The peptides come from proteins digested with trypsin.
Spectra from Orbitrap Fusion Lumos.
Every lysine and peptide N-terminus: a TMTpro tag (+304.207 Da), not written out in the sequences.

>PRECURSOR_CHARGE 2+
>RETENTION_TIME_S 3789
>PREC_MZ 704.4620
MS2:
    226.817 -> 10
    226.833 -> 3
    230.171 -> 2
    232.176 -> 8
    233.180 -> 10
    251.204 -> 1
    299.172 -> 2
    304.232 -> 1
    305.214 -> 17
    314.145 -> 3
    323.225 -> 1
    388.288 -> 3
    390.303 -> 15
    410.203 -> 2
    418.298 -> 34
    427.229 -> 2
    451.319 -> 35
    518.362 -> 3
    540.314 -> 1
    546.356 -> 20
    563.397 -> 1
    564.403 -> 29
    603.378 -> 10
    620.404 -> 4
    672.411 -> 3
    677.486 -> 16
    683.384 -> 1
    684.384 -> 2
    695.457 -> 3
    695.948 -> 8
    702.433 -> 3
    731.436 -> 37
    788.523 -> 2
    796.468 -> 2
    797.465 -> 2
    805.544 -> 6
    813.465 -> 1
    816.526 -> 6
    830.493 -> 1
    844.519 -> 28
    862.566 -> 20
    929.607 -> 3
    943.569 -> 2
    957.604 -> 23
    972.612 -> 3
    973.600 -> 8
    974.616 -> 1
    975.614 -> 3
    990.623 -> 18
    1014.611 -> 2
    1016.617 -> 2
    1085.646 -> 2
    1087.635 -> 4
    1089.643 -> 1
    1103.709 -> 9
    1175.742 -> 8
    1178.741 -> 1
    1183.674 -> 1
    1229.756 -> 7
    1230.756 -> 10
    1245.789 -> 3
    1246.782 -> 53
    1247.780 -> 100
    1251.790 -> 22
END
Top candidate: LQGQILK - confident
Mods: only the fixed ones
Elemental formula: C52[13C]14H116N12[15N]4O16
Theoretical neutral mass: 1406.9106 Da
Measured neutral mass: 1406.909 Da
Residues whose order the peaks leave open: none
Assignments: 451.319: y1; 564.403: y2; 677.486: y3; 805.544: y4; 862.566: y5; 990.623: y6; 418.298: b1; 546.356: b2; 603.378: b3; 731.436: b4; 844.519: b5; 957.604: b6; 788.523: y4-NH3; 973.600: y6-NH3; 390.303: a1; 518.362: a2; 816.526: a5; 929.607: a6; 695.457: p-H2O(2+); 695.948: p-NH3(2+); 299.172: internal GQI; 314.145: internal QGQ; 427.229: internal QGQI; 305.214: intact tag